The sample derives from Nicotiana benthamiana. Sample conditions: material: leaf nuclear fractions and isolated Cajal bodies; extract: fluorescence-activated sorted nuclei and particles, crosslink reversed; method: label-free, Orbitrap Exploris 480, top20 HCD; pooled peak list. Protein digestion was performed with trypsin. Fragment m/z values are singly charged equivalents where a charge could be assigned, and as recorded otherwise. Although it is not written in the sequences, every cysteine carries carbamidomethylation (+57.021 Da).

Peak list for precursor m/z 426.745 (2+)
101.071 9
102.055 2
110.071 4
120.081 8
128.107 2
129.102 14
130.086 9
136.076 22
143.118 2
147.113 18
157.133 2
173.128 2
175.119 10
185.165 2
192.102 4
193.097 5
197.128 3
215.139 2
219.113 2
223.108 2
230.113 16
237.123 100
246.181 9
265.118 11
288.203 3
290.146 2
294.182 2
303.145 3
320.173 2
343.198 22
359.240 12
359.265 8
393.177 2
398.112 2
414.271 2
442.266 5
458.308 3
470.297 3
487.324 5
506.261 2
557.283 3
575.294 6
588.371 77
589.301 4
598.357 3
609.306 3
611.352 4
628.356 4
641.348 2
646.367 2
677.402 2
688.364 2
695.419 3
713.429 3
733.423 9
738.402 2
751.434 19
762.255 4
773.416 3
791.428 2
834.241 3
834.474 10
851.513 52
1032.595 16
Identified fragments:
101.071: immonium Q
129.102: y1-H2O
130.086: y1-NH3
136.076: immonium Y
147.113: y1
230.113: int. TQ
237.123: a2
246.181: y2
265.118: b2
343.198: int. TQL
359.265: y3
393.177: int. YTQ
442.266: int. TQLV
470.297: y4-NH3
487.324: y4
506.261: int. YTQL
588.371: y5
589.301: b5-H2O
688.364: b6-H2O
733.423: y6-H2O
751.434: y6
Proposed sequence: TYTQLVK
Probability: 0.99
Modified residues: none | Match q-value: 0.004 | Neutral mass: 851.475 Da